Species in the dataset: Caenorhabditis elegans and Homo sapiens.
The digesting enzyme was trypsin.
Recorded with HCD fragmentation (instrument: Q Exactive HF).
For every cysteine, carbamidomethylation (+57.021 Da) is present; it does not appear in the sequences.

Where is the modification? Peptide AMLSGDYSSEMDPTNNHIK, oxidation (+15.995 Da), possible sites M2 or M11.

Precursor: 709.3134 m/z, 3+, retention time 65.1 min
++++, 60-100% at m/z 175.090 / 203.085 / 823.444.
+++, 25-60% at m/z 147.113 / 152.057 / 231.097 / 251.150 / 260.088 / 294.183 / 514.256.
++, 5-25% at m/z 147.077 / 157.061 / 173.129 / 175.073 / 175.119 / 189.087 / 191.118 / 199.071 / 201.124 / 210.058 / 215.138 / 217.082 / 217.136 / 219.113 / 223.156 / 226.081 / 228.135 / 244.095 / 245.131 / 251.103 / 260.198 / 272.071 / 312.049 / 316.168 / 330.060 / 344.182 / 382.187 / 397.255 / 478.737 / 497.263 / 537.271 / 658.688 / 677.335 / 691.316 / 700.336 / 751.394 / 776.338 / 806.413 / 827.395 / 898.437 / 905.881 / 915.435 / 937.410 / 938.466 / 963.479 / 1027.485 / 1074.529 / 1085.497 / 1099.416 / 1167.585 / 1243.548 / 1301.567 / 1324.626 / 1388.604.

With the modification at M11, the peptide reads AMLSGDYSSEM(+15.99)DPTNNHIK. Putting the modification on M11 matches b2 at 203.085, y16²⁺ at 905.881 and y11 at 1301.567; putting it on M2 does not.

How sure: 0.99
Labelled peaks:
147.113	y1
260.198	y2
397.255	y3
823.444	y7
938.466	y8
1085.497	y9
1301.567	y11
1388.604	y12
776.338	y13²⁺
905.881	y16²⁺
203.085	b2
316.168	b3
806.413	y7-NH3
175.090	a2
260.088	internal-SGD
677.335	internal-PTNNHI